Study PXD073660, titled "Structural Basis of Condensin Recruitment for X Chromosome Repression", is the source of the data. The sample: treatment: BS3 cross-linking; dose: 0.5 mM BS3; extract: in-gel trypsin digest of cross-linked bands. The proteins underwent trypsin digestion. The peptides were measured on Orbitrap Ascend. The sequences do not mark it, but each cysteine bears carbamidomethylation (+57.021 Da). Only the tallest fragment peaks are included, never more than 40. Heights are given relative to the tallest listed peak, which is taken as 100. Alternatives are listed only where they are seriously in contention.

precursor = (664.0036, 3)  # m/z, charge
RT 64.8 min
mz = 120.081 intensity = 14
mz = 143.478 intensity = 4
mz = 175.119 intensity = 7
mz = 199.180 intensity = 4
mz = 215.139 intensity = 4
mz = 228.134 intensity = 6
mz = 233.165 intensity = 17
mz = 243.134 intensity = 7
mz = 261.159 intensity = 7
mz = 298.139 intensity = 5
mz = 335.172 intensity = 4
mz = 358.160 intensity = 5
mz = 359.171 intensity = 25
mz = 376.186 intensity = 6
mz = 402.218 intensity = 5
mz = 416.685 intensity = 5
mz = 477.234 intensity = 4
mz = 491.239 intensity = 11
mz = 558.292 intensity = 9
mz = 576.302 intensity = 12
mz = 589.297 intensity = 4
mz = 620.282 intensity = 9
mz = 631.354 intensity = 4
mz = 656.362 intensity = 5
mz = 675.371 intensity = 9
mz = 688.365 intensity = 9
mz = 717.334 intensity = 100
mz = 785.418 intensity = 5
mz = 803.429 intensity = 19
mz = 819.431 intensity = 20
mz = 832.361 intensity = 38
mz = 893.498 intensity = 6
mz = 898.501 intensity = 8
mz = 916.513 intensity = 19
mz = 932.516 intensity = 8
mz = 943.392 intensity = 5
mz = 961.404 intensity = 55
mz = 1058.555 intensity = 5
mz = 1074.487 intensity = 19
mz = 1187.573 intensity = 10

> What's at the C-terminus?
Residue: arginine (R).

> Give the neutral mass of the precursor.
Result 1988.989 Da; calc: (m/z − 1.00728) × 3.

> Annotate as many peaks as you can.
y1 +R at 175.119, y4 +NMA at 491.239, y5 +E at 620.282, y6 +P at 717.334, y6++ at 359.171, y7 +D at 832.361, y7++ at 416.685, y8 +E at 961.404, y9 +L at 1074.487, y10 +L at 1187.573, b2 +FL at 261.159, b3 +D at 376.186, b4 +T at 477.234, b5 +V at 576.302, b6 +V at 675.371, b7 +Q at 803.429, b8 +L at 916.513, y8-H2O at 943.392, b5-H2O at 558.292, b7-H2O at 785.418, b8-H2O at 898.501, a2 at 233.165, int(LE-CO) at 215.139, int(VQ) at 228.134, int(LE) at 243.134, int(LED) at 358.160, immonium F at 120.081

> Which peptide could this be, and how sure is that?
1. FLDTVVQLLEDPENMAR, probability 99%

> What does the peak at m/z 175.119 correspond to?
m/z: 175.119 | Ion: y1 | Description: the last residue (R), charge 1+

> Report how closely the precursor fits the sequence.
The calculated m/z equals 664.0032; accordingly, the error equals +0.6 ppm.

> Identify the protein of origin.
Condensin complex subunit 1 (dpy-28, Q9U2M1), residues 248 to 264.